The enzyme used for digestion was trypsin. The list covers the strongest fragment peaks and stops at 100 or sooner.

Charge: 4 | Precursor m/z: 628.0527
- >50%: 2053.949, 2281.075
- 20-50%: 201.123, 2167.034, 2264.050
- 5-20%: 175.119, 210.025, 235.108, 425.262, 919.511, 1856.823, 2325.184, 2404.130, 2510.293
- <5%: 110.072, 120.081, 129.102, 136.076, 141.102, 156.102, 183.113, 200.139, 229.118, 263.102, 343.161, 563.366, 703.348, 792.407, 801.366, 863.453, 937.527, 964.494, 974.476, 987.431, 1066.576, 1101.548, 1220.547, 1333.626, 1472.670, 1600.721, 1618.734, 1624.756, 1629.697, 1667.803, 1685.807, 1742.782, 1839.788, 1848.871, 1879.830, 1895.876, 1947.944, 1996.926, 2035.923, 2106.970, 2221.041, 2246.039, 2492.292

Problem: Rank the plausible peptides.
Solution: DINLGTRDQYLMDRDYDLHR
Match confidence: 99%

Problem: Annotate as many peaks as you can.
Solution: 110.072 (H immonium); 136.076 (Y immonium); 175.119 (y1); 201.123 (a2); 229.118 (b2); 343.161 (b3); 425.262 (y3); 703.348 (y5); 974.476 (y7); 1220.547 (y9); 1333.626 (y10); 1624.756 (y12); 1895.876 (y14); 1996.926 (y15); 2035.923 (y16-H2O); 2053.949 (y16); 2167.034 (y17); 2264.050 (y18-NH3); 2281.075 (y18)

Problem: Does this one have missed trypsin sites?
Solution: It contains 2, located after R7 and R14.

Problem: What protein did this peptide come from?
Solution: Hsp20/alpha crystallin superfamily protein (ACA1_209250, L8GZP5), residues 28 to 47.

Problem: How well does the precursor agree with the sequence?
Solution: By calculation the m/z is 628.0527, which means an error of 0.0 ppm.

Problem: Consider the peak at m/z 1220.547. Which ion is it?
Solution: Ion: y9. m/z: 1220.547. Corresponds to the last 9 residues (MDRDYDLHR), charge 1+.